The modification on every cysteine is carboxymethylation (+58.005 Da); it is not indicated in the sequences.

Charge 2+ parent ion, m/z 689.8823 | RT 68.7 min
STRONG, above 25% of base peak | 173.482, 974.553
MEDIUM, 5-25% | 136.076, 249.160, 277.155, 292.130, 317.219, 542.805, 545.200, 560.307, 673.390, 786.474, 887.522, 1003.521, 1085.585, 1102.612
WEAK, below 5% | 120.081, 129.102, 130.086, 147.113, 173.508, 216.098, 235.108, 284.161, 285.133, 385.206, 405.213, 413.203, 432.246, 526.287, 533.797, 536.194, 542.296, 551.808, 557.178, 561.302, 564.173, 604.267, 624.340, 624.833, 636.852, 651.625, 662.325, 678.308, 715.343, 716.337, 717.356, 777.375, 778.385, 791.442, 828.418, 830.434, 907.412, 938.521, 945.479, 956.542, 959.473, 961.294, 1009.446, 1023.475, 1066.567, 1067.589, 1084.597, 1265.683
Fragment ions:
- 129.102: y1-H2O
- 130.086: y1-NH3
- 136.076: immonium Y
- 147.113: y1
- 216.098: internal QS
- 249.160: a2
- 277.155: b2
- 292.130: internal YQ
- 317.219: y3
- 405.213: b3
- 432.246: y4
- 542.296: y5-H2O
- 542.805: y10-H2O++
- 551.808: y10++
- 560.307: y5
- 624.340: y11-H2O++
- 624.833: y11-NH3++
- 673.390: y6
- 786.474: y7
- 887.522: y8
- 956.542: y9-H2O
- 974.553: y9
- 1084.597: y10-H2O
- 1085.585: y10-NH3
- 1102.612: y10
- 1265.683: y11
Shortlist:
  LYQSTLLQDGLK (confidence 99%)
Modifications: none
Molecular formula: C62H103N15O20
Calculated monoisotopic mass: 1377.7504 Da
Explained intensity: 53%
Bonds covered: 10 of 11
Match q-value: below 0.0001
Observed mass: 1377.750 Da

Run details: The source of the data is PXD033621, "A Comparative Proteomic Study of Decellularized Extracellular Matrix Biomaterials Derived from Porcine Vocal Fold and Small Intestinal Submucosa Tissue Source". The specimen is from Sus scrofa. Recorded for this sample: material: vocal fold; treatment: native (not decellularized). Peptides were produced with trypsin as the protease. Data acquired on Orbitrap Fusion.